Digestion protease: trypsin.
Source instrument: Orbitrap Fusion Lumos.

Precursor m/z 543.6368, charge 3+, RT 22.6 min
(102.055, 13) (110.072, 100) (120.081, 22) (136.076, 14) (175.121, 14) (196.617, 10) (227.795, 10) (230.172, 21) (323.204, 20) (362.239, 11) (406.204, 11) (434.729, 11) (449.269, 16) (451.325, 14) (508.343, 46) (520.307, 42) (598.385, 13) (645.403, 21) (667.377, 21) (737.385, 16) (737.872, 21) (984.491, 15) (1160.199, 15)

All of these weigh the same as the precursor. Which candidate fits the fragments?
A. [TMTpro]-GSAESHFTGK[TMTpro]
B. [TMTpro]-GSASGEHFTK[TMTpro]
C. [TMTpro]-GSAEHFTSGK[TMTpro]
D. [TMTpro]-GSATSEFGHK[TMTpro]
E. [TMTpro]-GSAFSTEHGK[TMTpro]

Option E. Matched ions (b and y): 5 for A, 4 for B, 5 for C, 7 for D and 9 for E.

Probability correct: 0.99
Fragment matches: y(1) 451.325 | y(2) 508.343 | y(3) 645.403 | y(3)^2+ 323.204 | b(1) 362.239 | b(2) 449.269 | b(3) 520.307 | b(4) 667.377 | b(7) 984.491 | E immonium 102.055 | H immonium 110.072 | F immonium 120.081